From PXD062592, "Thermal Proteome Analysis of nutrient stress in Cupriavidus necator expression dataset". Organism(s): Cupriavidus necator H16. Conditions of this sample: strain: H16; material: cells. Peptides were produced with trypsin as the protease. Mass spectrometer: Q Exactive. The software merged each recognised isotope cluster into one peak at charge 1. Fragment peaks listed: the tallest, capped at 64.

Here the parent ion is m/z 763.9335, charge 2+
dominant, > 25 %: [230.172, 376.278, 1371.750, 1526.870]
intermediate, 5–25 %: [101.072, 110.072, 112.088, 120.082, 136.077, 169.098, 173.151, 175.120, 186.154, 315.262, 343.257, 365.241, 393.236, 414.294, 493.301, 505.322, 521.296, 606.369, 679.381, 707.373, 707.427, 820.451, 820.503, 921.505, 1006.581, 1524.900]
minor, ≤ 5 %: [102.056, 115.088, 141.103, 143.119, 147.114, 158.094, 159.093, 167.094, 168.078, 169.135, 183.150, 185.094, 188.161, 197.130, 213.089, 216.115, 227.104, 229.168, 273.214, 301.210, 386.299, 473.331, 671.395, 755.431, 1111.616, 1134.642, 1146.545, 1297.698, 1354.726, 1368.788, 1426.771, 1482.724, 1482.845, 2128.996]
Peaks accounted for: y1 (376.278), y2 (505.322), y3 (606.369), y5 (820.503), y6 (1006.581), y7 (1134.642), b1 (393.236), b2 (521.296), b3 (707.373), b5 (921.505), a1 (365.241), a2 (493.301), a3 (679.381), parent-17(2+) (755.431), parent (1526.870), imm. Q (101.072), imm. E (102.056), imm. Y (136.077), imm. W (159.093), cleaved tag (230.172)
Peptide call: (+229.16)-YQWLTTEK(+229.16), probability 99%
Modifications: a TMT 6/10/11-plex tag on the N-terminus and a TMT 6/10/11-plex tag on K8 | Formula: C66[13C]8H113N13[15N]2O19 | Mass error: -1.4 ppm | Share of listed intensity explained: 57% | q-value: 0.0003 | Protein: Glutathione peroxidase (H16_A3102, Q0K744) | Residues: 107-114 | Taxon: Cupriavidus necator